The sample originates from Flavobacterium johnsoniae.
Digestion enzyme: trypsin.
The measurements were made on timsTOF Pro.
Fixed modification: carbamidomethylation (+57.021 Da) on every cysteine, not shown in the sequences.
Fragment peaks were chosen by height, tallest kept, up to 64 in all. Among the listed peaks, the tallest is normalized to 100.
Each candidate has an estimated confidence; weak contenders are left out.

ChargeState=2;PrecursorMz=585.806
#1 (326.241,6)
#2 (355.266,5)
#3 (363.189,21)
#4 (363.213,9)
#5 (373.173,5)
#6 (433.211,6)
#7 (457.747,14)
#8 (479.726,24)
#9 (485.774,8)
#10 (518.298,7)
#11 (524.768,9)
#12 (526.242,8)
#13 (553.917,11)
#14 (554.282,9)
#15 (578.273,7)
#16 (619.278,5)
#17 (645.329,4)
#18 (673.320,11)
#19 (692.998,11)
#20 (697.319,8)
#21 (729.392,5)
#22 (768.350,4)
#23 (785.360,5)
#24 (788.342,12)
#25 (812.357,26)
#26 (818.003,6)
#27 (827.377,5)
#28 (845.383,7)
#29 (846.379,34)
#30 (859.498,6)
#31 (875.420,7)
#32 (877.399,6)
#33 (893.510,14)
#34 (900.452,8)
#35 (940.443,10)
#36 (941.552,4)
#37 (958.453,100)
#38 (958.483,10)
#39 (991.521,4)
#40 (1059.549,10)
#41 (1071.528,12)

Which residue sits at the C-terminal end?
K (lysine).

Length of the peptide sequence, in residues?
The peptide has 10 residues.

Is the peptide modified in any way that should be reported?
No.

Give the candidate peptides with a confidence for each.
VLLGDFYTDK
ID confidence: 0.99

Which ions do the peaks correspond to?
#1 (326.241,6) b3
#2 (355.266,5) none
#3 (363.189,21) y3
#4 (363.213,9) none
#5 (373.173,5) none
#6 (433.211,6) none
#7 (457.747,14) none
#8 (479.726,24) y8++
#9 (485.774,8) none
#10 (518.298,7) none
#11 (524.768,9) none
#12 (526.242,8) y4
#13 (553.917,11) none
#14 (554.282,9) none
#15 (578.273,7) none
#16 (619.278,5) none
#17 (645.329,4) none
#18 (673.320,11) y5
#19 (692.998,11) none
#20 (697.319,8) none
#21 (729.392,5) none
#22 (768.350,4) none
#23 (785.360,5) none
#24 (788.342,12) y6
#25 (812.357,26) none
#26 (818.003,6) none
#27 (827.377,5) none
#28 (845.383,7) y7
#29 (846.379,34) none
#30 (859.498,6) none
#31 (875.420,7) none
#32 (877.399,6) none
#33 (893.510,14) none
#34 (900.452,8) none
#35 (940.443,10) y8-H2O
#36 (941.552,4) none
#37 (958.453,100) y8
#38 (958.483,10) none
#39 (991.521,4) none
#40 (1059.549,10) none
#41 (1071.528,12) y9

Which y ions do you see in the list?
y3, y4, y5, y6, y7, y8 and y9.

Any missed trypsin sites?
Missed cleavages: none.

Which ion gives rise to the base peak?
That peak, m/z 958.453, is y8: the last 8 residues (LGDFYTDK), charge 1+.